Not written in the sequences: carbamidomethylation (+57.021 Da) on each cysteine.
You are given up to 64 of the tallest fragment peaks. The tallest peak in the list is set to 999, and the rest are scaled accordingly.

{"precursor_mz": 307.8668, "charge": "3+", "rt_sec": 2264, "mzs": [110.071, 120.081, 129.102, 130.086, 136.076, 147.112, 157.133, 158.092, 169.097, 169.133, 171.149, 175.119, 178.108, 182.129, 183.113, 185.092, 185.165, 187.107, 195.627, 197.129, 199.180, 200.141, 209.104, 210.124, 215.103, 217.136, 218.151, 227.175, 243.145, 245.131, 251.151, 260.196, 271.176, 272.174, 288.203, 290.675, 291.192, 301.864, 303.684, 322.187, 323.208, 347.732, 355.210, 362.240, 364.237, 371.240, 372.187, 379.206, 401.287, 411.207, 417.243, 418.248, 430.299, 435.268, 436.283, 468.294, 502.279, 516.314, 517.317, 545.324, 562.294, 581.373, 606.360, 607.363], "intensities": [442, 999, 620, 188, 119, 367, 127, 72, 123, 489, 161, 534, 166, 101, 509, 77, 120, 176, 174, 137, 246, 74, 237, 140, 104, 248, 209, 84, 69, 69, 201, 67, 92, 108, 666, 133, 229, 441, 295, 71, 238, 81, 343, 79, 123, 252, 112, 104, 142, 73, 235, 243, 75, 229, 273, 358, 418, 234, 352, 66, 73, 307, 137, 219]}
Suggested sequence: QVILLHAK, probability 99%
Modified residues: none
Explained intensity: 33%
Bond coverage: 6 of 7
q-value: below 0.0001
Protein: Dephospho-CoA kinase domain-containing protein (Dcakd, G3HLM0)
Protein's organism: Cricetulus griseus
Observed mass: 920.579 Da
Order taken from the database: Q1-V2
Identified fragments: y1-H2O at 129.102, immonium H at 110.071, prec-H2O+++ at 301.864, y1 at 147.112, y4 at 468.294, y3 at 355.210, y5 at 581.373, b4-H2O at 436.283, b3-H2O at 323.208, y5++ at 291.192, y2 at 218.151, y1-NH3 at 130.086, y3++ at 178.108, b2-H2O at 210.124, internal LLH at 364.237, y6++ at 347.732, a2 at 200.141, internal LHA at 322.187

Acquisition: Species sampled: Cricetulus griseus. The sample: strain: CHO-K1 (monoclonal antibody producing); material: cells; medium: SFM-II; treatment: 37 °C (no shift). The enzyme used for digestion was trypsin. Precursors were fragmented using HCD; instrument: Orbitrap Eclipse.